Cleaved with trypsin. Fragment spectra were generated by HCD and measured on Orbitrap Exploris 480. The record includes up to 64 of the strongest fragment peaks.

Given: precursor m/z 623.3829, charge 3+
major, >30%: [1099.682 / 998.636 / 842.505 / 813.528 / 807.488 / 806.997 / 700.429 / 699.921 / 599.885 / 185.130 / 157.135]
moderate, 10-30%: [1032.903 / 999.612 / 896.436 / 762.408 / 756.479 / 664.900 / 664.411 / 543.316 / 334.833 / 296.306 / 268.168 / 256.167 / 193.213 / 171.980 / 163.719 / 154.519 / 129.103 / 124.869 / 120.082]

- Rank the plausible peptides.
  ALATLAEVTGKLELIVAR, 99%

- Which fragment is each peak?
  a2	157.135
b2	185.130
b3	256.167
y11++	599.885
y12++	664.411
y13++	699.921
y6	700.429
y15++	806.997
y7	813.528
y16++	842.505
y9	998.636
y10	1099.682

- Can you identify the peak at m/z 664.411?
  The peak at m/z 664.411 is y12++: the last 12 residues (EVTGKLELIVAR), charge 2+.